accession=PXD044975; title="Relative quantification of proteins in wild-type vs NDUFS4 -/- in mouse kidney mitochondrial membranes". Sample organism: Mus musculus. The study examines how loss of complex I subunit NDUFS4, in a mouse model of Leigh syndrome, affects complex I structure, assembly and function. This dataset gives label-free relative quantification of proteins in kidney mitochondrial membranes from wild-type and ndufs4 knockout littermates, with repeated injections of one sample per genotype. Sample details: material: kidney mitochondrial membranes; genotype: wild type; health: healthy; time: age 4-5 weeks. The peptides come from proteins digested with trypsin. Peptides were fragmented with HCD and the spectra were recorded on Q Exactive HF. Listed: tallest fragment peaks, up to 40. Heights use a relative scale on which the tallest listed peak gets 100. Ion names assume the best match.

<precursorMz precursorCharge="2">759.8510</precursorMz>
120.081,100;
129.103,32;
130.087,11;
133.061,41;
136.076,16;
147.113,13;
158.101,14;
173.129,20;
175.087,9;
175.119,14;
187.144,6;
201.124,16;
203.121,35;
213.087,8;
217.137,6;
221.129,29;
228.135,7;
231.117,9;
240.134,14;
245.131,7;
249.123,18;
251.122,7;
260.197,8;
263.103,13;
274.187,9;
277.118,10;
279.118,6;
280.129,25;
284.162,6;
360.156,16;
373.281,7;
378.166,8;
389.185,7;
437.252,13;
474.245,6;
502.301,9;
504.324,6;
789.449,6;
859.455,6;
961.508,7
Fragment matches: {"120.081": "immonium F", "133.061": "y1", "280.129": "y2", "360.156": "internal-FET-18", "240.134": "b2-18", "263.103": "y2-17", "378.166": "internal-FET", "389.185": "b3"}
Peptide call: EKMTQIMFETFN
Posterior probability: 50%
Measured neutral mass: 1517.687 Da